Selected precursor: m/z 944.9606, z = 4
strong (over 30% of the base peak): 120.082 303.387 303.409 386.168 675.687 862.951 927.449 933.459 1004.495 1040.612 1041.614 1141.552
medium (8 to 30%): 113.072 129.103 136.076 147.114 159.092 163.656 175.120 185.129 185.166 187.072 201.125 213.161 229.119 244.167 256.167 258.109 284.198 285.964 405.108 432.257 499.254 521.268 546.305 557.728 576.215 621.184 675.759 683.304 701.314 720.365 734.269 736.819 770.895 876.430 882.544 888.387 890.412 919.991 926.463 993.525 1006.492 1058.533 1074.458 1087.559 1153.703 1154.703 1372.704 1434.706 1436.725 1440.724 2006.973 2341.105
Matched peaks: none made
Candidates: not identified

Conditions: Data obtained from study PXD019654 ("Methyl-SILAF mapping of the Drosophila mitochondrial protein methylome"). The sample material stems from Drosophila melanogaster. Proteins were subjected to digestion with trypsin. Dissociation method: HCD.